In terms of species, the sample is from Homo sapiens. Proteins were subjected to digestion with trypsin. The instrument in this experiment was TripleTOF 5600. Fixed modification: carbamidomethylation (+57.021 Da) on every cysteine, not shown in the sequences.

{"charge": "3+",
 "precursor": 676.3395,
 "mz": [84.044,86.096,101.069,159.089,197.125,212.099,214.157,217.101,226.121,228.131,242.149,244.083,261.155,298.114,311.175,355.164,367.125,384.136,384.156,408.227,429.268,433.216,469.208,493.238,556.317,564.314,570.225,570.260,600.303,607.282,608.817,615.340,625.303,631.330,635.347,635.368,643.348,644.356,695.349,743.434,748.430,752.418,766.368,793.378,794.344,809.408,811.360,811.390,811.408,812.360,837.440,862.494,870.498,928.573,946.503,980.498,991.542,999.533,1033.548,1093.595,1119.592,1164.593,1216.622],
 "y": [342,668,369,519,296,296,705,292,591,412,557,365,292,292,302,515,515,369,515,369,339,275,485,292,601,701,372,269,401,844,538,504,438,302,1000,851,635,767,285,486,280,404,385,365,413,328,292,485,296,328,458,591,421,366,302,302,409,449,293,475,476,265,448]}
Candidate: QLPNGDWPQENIAGVFNK
Assignment confidence: 0.99
Modified residues: none; Molecular formula: C91H135N25O28; Bonds covered: 10 of 17; Protein match: Lanosterol synthase (LSS, P48449); Residues: 681-698; Neutral mass: 2025.997 Da
Fragment assignments:
- y2, 261.155
- y3, 408.227
- y5, 564.314
- y6, 635.347
- y7, 748.430
- y8, 862.494
- y10, 1119.592
- y11, 1216.622
- y11++, 608.817
- b2, 242.149
- b6, 625.303
- b7, 811.360
- y11-NH3++, 600.303
- b5-NH3, 493.238
- b6-H2O, 607.282
- b7-H2O, 793.378
- b7-NH3, 794.344
- a1, 101.069
- a2, 214.157
- int(AGV), 228.131
- int(PNGDW), 570.225
- immonium E-H2O, 84.044
- immonium L/I, 86.096
- immonium W, 159.089